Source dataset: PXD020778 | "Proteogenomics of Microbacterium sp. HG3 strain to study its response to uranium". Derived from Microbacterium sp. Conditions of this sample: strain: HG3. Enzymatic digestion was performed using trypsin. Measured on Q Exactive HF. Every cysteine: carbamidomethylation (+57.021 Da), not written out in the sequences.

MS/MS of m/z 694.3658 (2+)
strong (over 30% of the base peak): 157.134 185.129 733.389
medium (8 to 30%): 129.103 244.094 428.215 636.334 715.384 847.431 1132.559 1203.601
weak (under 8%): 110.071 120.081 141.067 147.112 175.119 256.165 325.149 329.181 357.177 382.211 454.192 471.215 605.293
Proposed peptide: AIAGDLNPPGSTFK - 0.99
Modifications: none | Elemental formula: C62H98N16O20 | Precursor error: +2.0 ppm | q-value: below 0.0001 | Order not shown by the fragments: A1-I2, G4-D5, P9-F13
Annotated peaks:
120.081: F immonium
129.103: y1-H2O
147.112: y1
157.134: a2
185.129: b2
244.094: internal AGD
256.165: b3
357.177: internal IAGD
428.215: b5
636.334: y6
715.384: y7-H2O
733.389: y7
847.431: y8
1132.559: y11
1203.601: y12